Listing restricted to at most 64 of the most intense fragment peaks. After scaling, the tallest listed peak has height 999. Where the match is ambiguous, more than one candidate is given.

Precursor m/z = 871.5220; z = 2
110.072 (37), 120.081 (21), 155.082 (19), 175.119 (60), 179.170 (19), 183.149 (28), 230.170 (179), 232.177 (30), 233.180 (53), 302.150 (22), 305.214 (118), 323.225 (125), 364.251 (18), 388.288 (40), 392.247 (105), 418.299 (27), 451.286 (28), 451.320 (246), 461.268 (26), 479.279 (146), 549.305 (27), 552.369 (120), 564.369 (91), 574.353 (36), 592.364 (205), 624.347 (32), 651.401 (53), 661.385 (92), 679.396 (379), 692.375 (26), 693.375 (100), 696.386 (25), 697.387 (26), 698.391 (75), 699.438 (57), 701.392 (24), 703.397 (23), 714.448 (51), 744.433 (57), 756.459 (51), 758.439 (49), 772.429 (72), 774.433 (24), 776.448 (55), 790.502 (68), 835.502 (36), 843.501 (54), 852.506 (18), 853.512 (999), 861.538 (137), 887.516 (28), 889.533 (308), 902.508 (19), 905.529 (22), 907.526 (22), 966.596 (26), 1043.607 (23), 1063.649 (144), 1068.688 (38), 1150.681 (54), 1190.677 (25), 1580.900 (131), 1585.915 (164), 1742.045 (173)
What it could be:
  (+304.21)-SSLSPIPGFTK(+304.21) (secure, 99%)
Mods: a TMTpro tag on the N-terminus and a TMTpro tag on K11 | Formula: C68[13C]14H134N14[15N]4O22 | Precursor mass error: +1.3 ppm | Explained intensity: 69% | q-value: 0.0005 | Protein: Malonyl-CoA decarboxylase, mitochondrial (MLYCD, O95822) | Specificity: one end was not made by the enzyme | Order not fixed by the main ion series: none
Assignments: y1 451.32, y2 552.37, y3 699.44, y4 756.46, y5 853.51, y6 966.60, y7 1063.65, y8 1150.68, b1 392.25, b2 479.28, b3 592.36, b4 679.40, b5 776.45, b6 889.53, b8 1043.61, b9 1190.68, y5-H2O 835.50, b2-H2O 461.27, b3-H2O 574.35, b4-H2O 661.39, b5-H2O 758.44, a1 364.25, a2 451.29, a3 564.37, a4 651.40, a6 861.54, p 1742.05, internal-PG 155.08, internal-PGF 302.15, F immonium 120.08, whole tag 305.21

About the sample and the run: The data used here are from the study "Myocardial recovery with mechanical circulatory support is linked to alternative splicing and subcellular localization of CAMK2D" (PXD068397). The material is from Homo sapiens. Protease for the digest: trypsin. Measured on Q Exactive HF-X. The peak lists were processed by MaxQuant, which moves fragments of known charge to their 1+ m/z.